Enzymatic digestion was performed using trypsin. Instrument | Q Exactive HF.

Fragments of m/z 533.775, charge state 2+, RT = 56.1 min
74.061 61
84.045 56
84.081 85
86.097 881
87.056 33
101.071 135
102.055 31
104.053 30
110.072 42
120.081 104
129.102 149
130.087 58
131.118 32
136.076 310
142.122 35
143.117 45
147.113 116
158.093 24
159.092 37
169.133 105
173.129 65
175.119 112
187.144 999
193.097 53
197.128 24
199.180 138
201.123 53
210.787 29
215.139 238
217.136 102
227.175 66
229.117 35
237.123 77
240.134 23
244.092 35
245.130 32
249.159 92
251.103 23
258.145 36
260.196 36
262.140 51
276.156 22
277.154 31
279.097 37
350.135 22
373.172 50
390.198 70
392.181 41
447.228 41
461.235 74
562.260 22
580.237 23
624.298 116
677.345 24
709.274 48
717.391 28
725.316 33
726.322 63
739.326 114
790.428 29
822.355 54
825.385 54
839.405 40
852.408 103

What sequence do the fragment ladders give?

Neutral precursor mass: 1065.535 Da, from m/z 533.775 at charge 2+.

y ladder from the C-terminus, baseline water + proton = 19.018:
y1 147.113: +128.095 = K
y2 276.156: +129.043 = E
y3 390.198: +114.042 = N
y4 461.235: +71.037 = A
y5 624.298: +163.063 = Y
y6 739.326: +115.028 = D
y7 852.408: +113.082 = L/I
Remaining mass between the last y ion and MH+: 214.13 = a gap (could be L/I + T, in either order)

b ladder (N-terminus first), start = proton (1.007):
b2 215.139: +214.132 = a gap (could be L/I + T, in either order)
b? 677.345: +462.206 = an unresolved gap
Going from the last b ion to the whole peptide (MH+ minus water): 371.19 = an unresolved gap

What the steps support is <gap 214.132>LDYANEK; they leave the rest open. I and L are not distinguished.

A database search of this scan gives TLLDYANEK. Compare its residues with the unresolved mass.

TL accounts for the 214.132 gap (calc. 214.132).
The peptide's calculated mass is 1065.534 Da.

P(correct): 99%
Annotation: a_1 = 74.061 | Imm-E-H2O = 84.045 | Imm-K-NH3 = 84.081 | Imm-L/I = 86.097 | Imm-N = 87.056 | Imm-E = 102.055 | y_1-H2O = 129.102 | y_1-NH3 = 130.087 | Imm-Y = 136.076 | y_1 = 147.113 | a_2 = 187.144 | b_2-H2O = 197.128 | internal LL-CO = 199.180 | internal LD-CO = 201.123 | b_2 = 215.139 | internal LL = 227.175 | internal LD = 229.117 | internal NE = 244.092 | internal DY-CO = 251.103 | y_2-H2O = 258.145 | y_2 = 276.156 | internal DY = 279.097 | internal DYA = 350.135 | y_3-NH3 = 373.172 | y_3 = 390.198 | internal LDY = 392.181 | y_4 = 461.235 | y_5 = 624.298 | b_6 = 677.345 | y_6 = 739.326 | y_7 = 852.408